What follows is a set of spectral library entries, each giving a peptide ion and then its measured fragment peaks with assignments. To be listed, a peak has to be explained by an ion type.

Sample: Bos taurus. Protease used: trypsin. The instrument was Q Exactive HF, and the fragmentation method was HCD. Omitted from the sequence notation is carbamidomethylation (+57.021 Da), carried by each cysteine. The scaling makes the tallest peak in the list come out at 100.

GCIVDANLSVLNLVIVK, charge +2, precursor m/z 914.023
147.113:9 y1
185.165:10 int IV-CO
190.064:11 a2
213.160:7 int IV
218.059:100 b2
228.134:8 int NL
246.181:12 y2
327.204:5 int VLN
328.187:6 int IVD
331.143:48 b3
341.219:4 int LNL
359.265:15 y3
430.212:5 b4
440.287:8 int VLNL
458.334:12 y4
685.459:15 y6
798.546:17 y7
843.398:5 b8
897.617:12 y8
984.643:42 y9
1211.778:21 y11
1282.808:14 y12
1380.799:5 y13-NH3
1397.834:33 y13
1496.906:16 y14
Estimated confidence: 99%

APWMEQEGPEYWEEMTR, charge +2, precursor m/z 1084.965
136.074:14 immonium Y
141.103:18 a2
159.092:49 immonium W
169.097:34 b2
175.119:34 y1
355.176:34 b3
415.178:14 int PWM
486.214:16 b4
536.250:18 y4
615.253:17 b5
1014.440:23 y7
1240.554:67 y9
1297.548:100 y10
1426.591:50 y11
1554.640:40 y12
1683.714:54 y13
1814.745:38 y14
2000.824:18 y15
Estimated confidence: 90%

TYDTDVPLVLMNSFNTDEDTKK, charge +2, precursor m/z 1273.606
183.149:8 int PL-CO
211.144:18 int PL
217.082:8 int DT
237.123:30 a2
265.119:19 b2
310.213:19 int VPL
316.149:7 int TDV
332.108:11 int DTD
376.255:6 y3
380.145:21 b3
423.297:9 int PLVL
495.171:8 int YDTD
554.335:7 int PLVLM
578.207:25 b5-H2O
596.218:45 b5
620.324:10 y5
667.291:9 a6
668.383:8 int PLVLMN
677.274:20 b6-H2O
695.285:20 b6
836.400:7 y7
905.425:10 b8
926.462:19 y16++
950.438:11 y8
1004.483:6 b9
1097.509:10 y9
1184.541:16 y10
1298.584:25 y11
1429.624:35 y12
1542.706:52 y13
1641.781:16 y14
1754.869:6 y15
1833.916:8 y16-H2O
1834.890:14 y16-NH3
1851.929:100 y16
Estimated confidence: 99%